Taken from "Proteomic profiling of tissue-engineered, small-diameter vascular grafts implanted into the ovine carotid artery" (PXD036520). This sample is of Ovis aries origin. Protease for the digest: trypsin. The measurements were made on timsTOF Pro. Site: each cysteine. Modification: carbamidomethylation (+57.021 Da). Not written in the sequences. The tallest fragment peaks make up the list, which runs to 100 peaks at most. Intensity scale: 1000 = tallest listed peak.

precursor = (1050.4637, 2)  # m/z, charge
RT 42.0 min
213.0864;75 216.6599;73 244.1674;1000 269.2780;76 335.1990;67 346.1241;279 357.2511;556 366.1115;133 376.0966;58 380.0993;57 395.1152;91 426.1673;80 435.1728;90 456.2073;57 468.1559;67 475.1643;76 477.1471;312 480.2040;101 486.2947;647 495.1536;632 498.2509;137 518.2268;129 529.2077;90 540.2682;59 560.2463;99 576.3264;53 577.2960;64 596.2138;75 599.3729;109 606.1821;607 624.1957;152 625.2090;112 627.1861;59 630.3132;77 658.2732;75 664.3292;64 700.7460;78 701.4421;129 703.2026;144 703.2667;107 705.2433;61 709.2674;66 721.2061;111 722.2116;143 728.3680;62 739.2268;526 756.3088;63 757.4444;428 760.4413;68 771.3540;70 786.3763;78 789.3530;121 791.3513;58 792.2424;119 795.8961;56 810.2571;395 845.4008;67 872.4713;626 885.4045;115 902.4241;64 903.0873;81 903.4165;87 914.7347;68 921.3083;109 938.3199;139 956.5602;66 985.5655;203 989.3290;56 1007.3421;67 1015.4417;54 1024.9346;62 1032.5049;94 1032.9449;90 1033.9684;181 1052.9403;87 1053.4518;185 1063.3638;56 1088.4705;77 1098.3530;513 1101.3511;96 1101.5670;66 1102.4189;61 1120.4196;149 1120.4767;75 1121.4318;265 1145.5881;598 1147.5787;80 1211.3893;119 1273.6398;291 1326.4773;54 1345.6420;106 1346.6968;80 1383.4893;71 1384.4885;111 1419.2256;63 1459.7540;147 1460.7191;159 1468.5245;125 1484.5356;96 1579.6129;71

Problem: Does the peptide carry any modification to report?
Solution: Nope.

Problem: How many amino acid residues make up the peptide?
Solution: A total of 18 residues.

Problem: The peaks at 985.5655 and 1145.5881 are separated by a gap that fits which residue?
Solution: The spacing comes out at 160.0226. That corresponds to cysteine (C) with carbamidomethylation, residue mass 160.0306.

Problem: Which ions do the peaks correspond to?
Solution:
244.1674 → y2
486.2947 → y4
872.4713 → y8
1145.5881 → y10
357.2511 → y3
1098.3530 → b9-NH3
757.4444 → y7
1273.6398 → y11
346.1241 → internal TED
985.5655 → y9
938.3199 → b8-NH3
1384.4885 → b12-NH3 isotope
599.3729 → y5
1484.5356 → b13-NH3
786.3763 → y14-NH3++
475.1643 → internal DAQC
1383.4893 → b12-NH3
845.4008 → y15++
664.3292 → y12-NH3++
1326.4773 → b11-NH3

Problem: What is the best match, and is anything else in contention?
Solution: CSYTEDAQCIDGTIEIPK, firm, 99%